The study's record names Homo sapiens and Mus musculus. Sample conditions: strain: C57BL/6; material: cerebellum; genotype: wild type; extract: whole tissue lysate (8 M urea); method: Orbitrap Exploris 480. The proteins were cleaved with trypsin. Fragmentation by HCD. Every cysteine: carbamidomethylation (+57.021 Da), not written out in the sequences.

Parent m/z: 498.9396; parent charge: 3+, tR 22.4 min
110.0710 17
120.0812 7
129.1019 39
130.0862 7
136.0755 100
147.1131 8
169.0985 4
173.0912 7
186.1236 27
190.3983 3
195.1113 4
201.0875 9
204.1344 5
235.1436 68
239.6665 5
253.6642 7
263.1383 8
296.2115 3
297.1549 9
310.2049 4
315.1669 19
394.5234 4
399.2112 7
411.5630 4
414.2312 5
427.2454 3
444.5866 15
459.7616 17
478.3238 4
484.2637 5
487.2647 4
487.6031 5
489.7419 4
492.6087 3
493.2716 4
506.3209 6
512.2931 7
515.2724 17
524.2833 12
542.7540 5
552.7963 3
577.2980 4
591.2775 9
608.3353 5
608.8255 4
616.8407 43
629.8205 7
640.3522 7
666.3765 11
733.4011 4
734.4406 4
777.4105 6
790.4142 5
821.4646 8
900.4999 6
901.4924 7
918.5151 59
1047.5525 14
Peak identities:
| m/z | ion |
|---|---|
| 147.11 | y1 |
| 821.46 | y7 |
| 918.52 | y8 |
| 459.76 | y8^2 |
| 1047.55 | y9 |
| 524.28 | y9^2 |
| 616.84 | y11^2 |
| 411.56 | y11^3 |
| 666.38 | y12^2 |
| 444.59 | y12^3 |
| 263.14 | b2 |
| 577.30 | b5 |
| 129.10 | y1-H2O |
| 130.09 | y1-NH3 |
| 900.50 | y8-H2O |
| 901.49 | y8-NH3 |
| 515.27 | y9-H2O^2 |
| 608.34 | y11-NH3^2 |
| 608.83 | b11-H2O^2 |
| 235.14 | a2 |
| 186.12 | int. GK |
| 297.15 | int. GKE-H2O |
| 315.17 | int. GKE |
| 120.08 | imm. F |
| 136.08 | imm. Y |
Proposed sequence: YVGKEPSGLRFNK [99%]
Mass error: -1.4 ppm
Bonds covered: 6 of 12
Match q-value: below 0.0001
Neutral mass: 1493.797 Da
Stretches of unproven order: G3-K4, S7-N12
Likely interfering peptide: HRLVLTQEQLHQLHSR (4+), giving y3 399.21, b4 506.32, y4 512.29, y5 640.35, y6 777.41